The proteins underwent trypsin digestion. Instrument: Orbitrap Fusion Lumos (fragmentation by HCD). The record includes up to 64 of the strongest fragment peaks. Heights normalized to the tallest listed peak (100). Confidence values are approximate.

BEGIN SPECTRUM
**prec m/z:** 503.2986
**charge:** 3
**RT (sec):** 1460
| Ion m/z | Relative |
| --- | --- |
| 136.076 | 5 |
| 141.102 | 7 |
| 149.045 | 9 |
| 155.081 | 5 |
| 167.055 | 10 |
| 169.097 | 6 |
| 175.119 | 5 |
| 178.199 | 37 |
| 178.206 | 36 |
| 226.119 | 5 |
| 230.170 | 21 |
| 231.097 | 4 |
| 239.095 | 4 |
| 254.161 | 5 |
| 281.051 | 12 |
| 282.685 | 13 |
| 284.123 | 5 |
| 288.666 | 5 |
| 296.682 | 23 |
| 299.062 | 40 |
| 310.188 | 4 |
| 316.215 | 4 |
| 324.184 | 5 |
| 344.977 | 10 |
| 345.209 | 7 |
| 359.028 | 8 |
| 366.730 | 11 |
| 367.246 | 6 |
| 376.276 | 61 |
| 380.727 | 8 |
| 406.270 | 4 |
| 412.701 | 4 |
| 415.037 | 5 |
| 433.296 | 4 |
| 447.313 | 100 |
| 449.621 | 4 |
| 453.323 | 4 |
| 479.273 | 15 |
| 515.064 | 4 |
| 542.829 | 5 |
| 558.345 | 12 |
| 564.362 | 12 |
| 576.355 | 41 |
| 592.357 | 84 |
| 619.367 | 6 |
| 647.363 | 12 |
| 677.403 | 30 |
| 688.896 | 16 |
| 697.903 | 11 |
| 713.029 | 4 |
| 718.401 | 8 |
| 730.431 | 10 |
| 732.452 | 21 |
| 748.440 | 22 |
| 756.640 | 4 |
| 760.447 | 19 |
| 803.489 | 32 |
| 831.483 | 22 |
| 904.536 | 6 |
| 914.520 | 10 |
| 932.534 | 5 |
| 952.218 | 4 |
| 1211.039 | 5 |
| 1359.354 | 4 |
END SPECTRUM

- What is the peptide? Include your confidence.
  IPRPQPAATEAK(tmt)
Estimated confidence: confident

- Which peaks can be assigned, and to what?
  141.102 is internal-PA-CO | 169.097 is internal-PA | 175.119 is b3-H2O(2+) | 226.119 is internal-PQ | 230.170 is whole tag | 231.097 is internal-TE | 254.161 is internal-PR | 296.682 is b5(2+) | 345.209 is b6(2+) | 367.246 is b3 | 376.276 is y1 | 380.727 is b7(2+) | 447.313 is y2 | 479.273 is internal-PRPQ | 558.345 is y3-H2O | 564.362 is a5 | 576.355 is y3 | 592.357 is b5 | 647.363 is internal-PRPQPA | 677.403 is y4 | 688.896 is y11-H2O(2+) | 697.903 is y11(2+) | 730.431 is y5-H2O | 732.452 is a7 | 748.440 is y5 | 760.447 is b7 | 803.489 is a8 | 831.483 is b8 | 904.536 is a9 | 914.520 is b9-H2O | 932.534 is b9

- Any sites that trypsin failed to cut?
  Zero.

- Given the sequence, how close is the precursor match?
  The calculated m/z comes out at 503.2980, for an error of +1.2 ppm.

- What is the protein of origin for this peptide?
  La-related protein 4 (Larp4, Q8BWW4), residues 455 to 466.

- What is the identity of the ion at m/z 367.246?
  For m/z 367.246, the assignment is b3: the first 3 residues (IPR), charge 1+.